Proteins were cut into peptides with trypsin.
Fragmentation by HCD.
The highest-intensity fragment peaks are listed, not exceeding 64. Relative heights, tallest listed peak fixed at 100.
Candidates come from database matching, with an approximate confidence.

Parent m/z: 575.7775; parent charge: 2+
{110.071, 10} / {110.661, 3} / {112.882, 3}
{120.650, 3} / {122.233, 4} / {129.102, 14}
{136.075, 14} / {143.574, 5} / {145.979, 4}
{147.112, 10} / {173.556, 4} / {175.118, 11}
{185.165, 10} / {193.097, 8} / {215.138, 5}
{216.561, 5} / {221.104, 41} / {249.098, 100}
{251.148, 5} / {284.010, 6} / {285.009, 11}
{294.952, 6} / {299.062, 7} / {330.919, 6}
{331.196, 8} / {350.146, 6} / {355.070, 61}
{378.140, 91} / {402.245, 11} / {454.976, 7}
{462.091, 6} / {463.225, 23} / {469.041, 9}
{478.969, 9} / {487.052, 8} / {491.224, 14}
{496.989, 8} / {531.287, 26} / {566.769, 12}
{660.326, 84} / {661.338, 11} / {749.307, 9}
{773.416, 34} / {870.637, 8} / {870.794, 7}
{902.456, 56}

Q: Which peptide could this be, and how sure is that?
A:
* (-17.03)-QHEIEELNR 0.99

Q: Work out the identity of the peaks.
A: H immonium at 110.07 | y1 at 175.12 | a2 at 221.10 | b2 at 249.10 | a3 at 350.15 | b3 at 378.14 | y3 at 402.25 | b4 at 491.22 | y4 at 531.29 | precursor-H2O++ at 566.77 | y5 at 660.33 | b6 at 749.31 | y6 at 773.42 | y7 at 902.46

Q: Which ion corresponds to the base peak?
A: m/z 249.098 = b2; the first 2 residues (QH), charge 1+.